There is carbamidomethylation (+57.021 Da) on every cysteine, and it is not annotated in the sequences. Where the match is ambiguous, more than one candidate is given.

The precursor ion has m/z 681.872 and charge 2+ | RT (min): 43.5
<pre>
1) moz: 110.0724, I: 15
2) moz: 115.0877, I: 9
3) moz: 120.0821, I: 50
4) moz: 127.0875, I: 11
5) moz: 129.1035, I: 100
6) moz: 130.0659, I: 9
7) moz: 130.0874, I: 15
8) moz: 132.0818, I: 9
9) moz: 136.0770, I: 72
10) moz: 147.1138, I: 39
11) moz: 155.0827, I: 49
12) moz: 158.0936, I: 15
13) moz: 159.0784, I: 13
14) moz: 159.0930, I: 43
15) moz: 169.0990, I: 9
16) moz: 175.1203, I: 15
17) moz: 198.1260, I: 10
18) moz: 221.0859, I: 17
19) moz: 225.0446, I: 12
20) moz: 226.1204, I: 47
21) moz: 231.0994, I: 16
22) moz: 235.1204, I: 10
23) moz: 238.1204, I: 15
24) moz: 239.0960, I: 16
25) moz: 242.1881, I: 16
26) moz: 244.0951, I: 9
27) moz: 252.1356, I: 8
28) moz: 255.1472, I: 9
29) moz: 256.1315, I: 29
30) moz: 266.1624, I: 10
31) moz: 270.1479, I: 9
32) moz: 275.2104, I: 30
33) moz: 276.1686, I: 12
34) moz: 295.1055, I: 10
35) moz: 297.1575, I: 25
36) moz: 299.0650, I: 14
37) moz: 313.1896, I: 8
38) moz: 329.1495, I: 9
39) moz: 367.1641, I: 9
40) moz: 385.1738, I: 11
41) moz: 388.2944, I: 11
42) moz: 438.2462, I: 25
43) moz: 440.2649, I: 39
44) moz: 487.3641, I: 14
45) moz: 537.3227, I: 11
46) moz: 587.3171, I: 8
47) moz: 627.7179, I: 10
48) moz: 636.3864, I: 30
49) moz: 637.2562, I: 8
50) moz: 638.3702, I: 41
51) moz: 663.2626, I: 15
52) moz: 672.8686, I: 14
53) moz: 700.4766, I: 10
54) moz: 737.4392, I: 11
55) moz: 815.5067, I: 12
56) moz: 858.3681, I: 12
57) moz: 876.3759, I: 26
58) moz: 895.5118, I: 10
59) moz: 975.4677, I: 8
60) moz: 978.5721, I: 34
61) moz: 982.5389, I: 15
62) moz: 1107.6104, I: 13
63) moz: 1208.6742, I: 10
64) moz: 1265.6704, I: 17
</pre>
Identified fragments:
| m/z | ion |
|---|---|
| 147.11 | y1 |
| 275.21 | y2 |
| 388.29 | y3 |
| 487.36 | y4 |
| 700.48 | y6 |
| 815.51 | y7 |
| 978.57 | y8 |
| 1107.61 | y9 |
| 1208.67 | y10 |
| 1265.67 | y11 |
| 155.08 | b2 |
| 256.13 | b3 |
| 385.17 | b4 |
| 663.26 | b6 |
| 876.38 | b8 |
| 129.10 | y1-H2O |
| 130.09 | y1-NH3 |
| 238.12 | b3-H2O |
| 367.16 | b4-H2O |
| 858.37 | b8-H2O |
| 127.09 | a2 |
| 672.87 | parent-H2O^2 |
| 313.19 | internal NVV |
| 329.15 | internal DNV |
| 136.08 | imm(Y) |
Assignment: PGTEYDNVVLKK
P(correct): 0.99
Competing matches: none
Modified residues: none; Calculated mass: 1361.7191 Da; Share of listed intensity explained: 47%; Bond coverage: 10 of 11; Protein's organism: Homo sapiens; Neutral mass: 1361.729 Da; Residues whose order the peaks leave open: N7-V8

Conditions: Sampled organism(s): Homo sapiens. The spectra were recorded with HCD fragmentation.